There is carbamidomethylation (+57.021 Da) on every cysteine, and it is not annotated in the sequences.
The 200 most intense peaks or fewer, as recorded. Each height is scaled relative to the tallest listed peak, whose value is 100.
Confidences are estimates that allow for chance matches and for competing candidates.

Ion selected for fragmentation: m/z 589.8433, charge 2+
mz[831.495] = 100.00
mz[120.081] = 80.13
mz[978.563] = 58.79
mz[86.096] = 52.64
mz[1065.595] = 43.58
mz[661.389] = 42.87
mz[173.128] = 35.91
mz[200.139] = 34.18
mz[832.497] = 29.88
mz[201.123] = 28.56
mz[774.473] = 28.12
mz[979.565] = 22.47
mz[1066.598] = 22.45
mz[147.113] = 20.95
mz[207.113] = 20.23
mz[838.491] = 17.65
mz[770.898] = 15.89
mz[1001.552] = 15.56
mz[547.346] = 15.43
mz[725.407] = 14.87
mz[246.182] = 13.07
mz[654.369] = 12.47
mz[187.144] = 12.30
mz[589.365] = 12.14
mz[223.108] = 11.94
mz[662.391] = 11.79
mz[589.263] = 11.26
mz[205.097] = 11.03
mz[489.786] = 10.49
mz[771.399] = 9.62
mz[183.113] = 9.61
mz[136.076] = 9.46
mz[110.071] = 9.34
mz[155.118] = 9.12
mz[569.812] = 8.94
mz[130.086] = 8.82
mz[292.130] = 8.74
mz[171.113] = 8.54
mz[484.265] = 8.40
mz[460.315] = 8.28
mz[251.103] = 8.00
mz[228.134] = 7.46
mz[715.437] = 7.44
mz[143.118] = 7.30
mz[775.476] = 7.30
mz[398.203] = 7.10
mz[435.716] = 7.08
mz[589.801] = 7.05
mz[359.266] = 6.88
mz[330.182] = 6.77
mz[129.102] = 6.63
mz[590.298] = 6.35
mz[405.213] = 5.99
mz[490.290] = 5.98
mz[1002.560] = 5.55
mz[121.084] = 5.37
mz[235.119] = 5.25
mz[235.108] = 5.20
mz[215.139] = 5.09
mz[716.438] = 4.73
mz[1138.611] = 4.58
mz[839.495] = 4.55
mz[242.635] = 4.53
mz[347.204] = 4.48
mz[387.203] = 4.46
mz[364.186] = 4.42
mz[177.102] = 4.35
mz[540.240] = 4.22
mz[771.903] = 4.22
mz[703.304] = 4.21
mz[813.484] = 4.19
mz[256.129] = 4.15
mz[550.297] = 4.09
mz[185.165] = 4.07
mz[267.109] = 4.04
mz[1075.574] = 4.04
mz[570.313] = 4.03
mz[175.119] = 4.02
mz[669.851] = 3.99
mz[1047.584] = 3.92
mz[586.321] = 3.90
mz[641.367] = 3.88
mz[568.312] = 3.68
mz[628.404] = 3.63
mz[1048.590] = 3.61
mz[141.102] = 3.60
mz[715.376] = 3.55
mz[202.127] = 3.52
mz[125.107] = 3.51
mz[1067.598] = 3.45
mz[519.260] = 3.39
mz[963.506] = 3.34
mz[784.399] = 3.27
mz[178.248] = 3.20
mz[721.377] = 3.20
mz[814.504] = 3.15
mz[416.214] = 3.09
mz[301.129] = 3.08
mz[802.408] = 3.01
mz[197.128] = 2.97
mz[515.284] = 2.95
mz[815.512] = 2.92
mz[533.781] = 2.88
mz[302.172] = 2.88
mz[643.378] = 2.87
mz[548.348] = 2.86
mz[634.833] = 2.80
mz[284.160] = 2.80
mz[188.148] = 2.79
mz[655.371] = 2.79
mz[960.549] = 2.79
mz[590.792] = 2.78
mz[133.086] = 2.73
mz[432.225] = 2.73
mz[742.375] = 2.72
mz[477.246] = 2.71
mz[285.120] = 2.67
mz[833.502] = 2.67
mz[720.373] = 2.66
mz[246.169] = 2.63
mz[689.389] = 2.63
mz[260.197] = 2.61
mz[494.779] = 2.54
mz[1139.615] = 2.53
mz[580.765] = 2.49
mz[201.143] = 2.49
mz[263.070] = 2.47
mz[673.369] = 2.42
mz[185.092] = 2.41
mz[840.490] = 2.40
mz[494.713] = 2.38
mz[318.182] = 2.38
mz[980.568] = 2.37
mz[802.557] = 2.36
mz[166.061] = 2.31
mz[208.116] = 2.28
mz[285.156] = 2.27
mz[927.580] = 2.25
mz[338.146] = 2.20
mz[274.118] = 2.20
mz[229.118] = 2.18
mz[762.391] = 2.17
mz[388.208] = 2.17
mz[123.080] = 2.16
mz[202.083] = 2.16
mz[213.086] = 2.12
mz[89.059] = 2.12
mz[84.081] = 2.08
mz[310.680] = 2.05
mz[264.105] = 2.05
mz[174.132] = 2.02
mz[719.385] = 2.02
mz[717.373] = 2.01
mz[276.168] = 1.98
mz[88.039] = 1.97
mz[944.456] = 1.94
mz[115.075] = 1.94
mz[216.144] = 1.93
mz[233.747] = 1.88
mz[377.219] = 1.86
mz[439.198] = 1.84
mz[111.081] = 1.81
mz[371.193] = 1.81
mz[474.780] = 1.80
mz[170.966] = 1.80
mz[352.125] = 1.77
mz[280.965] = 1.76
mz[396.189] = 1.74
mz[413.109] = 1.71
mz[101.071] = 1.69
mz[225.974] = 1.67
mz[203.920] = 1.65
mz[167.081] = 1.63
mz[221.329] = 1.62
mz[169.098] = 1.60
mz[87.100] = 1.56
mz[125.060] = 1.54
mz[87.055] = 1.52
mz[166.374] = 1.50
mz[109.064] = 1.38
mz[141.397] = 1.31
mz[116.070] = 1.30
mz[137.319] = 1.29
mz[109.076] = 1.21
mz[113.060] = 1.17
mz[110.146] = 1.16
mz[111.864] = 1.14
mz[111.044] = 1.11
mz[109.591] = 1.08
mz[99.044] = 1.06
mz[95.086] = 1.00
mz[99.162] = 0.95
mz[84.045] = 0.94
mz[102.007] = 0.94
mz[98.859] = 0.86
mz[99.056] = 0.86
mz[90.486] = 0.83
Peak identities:
| m/z | ion |
|---|---|
| 147.113 | y1 |
| 246.182 | y2 |
| 359.266 | y3 |
| 460.315 | y4 |
| 547.346 | y5 |
| 661.389 | y6 |
| 774.473 | y7 |
| 831.495 | y8 |
| 978.563 | y9 |
| 489.786 | y9^2 |
| 1065.595 | y10 |
| 201.123 | b2 |
| 405.213 | b4 |
| 129.102 | y1-H2O |
| 130.086 | y1-NH3 |
| 643.378 | y6-H2O |
| 813.484 | y8-H2O |
| 960.549 | y9-H2O |
| 1047.584 | y10-H2O |
| 183.113 | b2-H2O |
| 330.182 | b3-H2O |
| 387.203 | b4-H2O |
| 802.408 | b8-H2O |
| 173.128 | a2 |
| 377.219 | a4 |
| 143.118 | int. GL-CO |
| 171.113 | int. GL |
| 177.102 | int. FG-CO |
| 187.144 | int. TL-CO |
| 197.128 | int. TL-H2O |
| 202.083 | int. NS |
| 205.097 | int. FG |
| 207.113 | int. SF-CO |
| 215.139 | int. TL |
| 235.108 | int. SF |
| 274.118 | int. SFG-H2O |
| 284.160 | int. STL-H2O |
| 285.156 | int. GLN |
| 292.130 | int. SFG |
| 302.172 | int. STL |
| 318.182 | int. FGL |
| 416.214 | int. LNST |
| 432.225 | int. FGLN |
| 84.081 | imm(K-NH3) |
| 86.096 | imm(L/I) |
| 87.055 | imm(N) |
| 120.081 | imm(F) |
| 87.100 | imm(L/I) M+1 |
| 121.084 | imm(F) M+1 |
| 174.132 | a2 M+1 |
| 188.148 | int. TL-CO M+1 |
| 202.127 | b2 M+1 |
| 208.116 | int. SF-CO M+1 |
| 216.144 | int. TL M+1 |
| 388.208 | b4-H2O M+1 |
| 490.290 | y9^2 M+1 |
| 548.348 | y5 M+1 |
| 662.391 | y6 M+1 |
| 775.476 | y7 M+1 |
| 832.497 | y8 M+1 |
| 833.502 | y8 M+2 |
| 979.565 | y9 M+1 |
| 980.568 | y9 M+2 |
| 1048.590 | y10-H2O M+1 |
| 1066.598 | y10 M+1 |
| 1067.598 | y10 M+2 |
Best candidate: LSFGLNSTLVK
Certainty: 99%
Elemental formula: C54H91N13O16
Matched intensity: 62%
Backbone bonds with an ion: 10 of 10
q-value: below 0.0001
Observed mass: 1177.672 Da
Order not shown by the fragments: none
Further peaks fit a co-eluting peptide: NITTAEHYLAGIHATR, 3+, precursor 589.98. Ions: y1 175.119, b2 228.134, y2 276.168, y3 347.204, y4 484.265, y6 654.369, y7 725.407, y8 838.491, y9 1001.552, y10 1138.611

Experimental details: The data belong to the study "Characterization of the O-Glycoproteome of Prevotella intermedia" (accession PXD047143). Taxon: Prevotella intermedia ATCC 25611 = DSM 20706. Conditions of this sample: strain: ATCC 25611. Digestion protease: trypsin. Instrument | Orbitrap Fusion Lumos.